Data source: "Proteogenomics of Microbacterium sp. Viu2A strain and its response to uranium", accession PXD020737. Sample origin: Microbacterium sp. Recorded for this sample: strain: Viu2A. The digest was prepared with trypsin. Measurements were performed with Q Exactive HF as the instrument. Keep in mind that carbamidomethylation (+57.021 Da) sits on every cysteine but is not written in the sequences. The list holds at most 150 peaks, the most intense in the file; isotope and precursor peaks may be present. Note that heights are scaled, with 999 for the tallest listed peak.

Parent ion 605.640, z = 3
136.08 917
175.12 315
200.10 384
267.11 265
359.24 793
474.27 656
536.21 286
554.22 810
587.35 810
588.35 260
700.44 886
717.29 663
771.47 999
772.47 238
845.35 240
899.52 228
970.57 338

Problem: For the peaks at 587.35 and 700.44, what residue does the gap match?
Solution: Peak-to-peak difference 113.09; matches leucine or isoleucine (L/I), residue mass 113.08.

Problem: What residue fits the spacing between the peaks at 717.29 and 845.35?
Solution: gap=128.06; residue=glutamine (Q); residue mass=128.06

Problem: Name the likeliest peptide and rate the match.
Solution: EHSAEYQAQALIDLAR (99%)

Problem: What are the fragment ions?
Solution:
* 175.12 = y1
* 359.24 = y3
* 474.27 = y4
* 587.35 = y5
* 700.44 = y6
* 771.47 = y7
* 899.52 = y8
* 970.57 = y9
* 267.11 = b2
* 554.22 = b5
* 717.29 = b6
* 845.35 = b7
* 536.21 = b5-18
* 200.10 = int. QA
* 136.08 = imm. Y
* 588.35 = y5 isotope
* 772.47 = y7 isotope

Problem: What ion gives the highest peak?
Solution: m/z 771.47 = y7; the last 7 residues (ALIDLAR), charge 1+.

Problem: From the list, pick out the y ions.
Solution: y1, y3, y4, y5, y6, y7, y8 and y9.